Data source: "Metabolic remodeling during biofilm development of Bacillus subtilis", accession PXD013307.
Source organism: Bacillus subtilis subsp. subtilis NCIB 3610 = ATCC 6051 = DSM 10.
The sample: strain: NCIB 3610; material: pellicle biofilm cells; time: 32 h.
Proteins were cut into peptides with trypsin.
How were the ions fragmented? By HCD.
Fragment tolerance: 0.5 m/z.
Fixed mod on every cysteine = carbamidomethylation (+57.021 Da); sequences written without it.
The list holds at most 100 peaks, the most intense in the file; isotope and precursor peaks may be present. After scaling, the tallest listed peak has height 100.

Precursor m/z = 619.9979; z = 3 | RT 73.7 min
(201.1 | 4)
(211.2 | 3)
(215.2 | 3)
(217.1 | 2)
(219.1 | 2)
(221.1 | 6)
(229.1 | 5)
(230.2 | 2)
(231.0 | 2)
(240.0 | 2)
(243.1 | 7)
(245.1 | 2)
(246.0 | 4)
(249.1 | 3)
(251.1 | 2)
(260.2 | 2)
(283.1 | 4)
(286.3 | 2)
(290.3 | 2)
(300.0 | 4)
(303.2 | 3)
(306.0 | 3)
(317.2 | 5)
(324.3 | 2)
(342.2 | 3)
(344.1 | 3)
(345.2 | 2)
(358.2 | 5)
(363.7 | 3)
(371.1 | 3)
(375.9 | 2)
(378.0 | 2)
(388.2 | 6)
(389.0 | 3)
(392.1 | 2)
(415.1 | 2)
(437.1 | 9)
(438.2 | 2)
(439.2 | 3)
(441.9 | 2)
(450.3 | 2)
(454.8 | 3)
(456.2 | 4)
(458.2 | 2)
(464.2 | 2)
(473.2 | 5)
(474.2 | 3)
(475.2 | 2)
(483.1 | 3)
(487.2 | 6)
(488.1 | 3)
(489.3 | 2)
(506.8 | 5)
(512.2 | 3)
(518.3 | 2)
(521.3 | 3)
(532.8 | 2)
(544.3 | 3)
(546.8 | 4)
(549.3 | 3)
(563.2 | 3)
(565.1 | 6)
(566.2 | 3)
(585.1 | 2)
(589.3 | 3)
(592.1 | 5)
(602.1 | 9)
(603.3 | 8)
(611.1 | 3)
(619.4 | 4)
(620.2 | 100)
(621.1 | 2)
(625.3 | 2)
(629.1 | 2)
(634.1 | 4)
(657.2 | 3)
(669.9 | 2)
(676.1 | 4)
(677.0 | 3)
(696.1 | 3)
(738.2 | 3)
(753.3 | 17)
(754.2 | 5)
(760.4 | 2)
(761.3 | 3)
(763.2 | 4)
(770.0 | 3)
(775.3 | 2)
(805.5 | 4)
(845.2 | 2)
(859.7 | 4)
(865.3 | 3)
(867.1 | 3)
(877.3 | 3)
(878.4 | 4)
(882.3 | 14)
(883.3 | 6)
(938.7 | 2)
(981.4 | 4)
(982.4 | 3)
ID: LEIDWPLLDEFVAAAR 99%
Modified residues: none | Molecular formula: C87H132N20O25 | Calculated monoisotopic mass: 1856.9672 Da | Intensity explained: 8% | Backbone bonds with an ion: 7 of 15 | Source protein: Endoribonuclease YloC (yloC, O34441) | Residues: 78-93 | Organism: Bacillus subtilis | Neutral mass: 1856.972 Da
Labelled peaks: 243.1 -> b2; 246.0 -> y2; 317.2 -> y3; 371.1 -> y4-NH3; 388.2 -> y4; 487.2 -> y5; 657.2 -> b5; 878.4 -> y8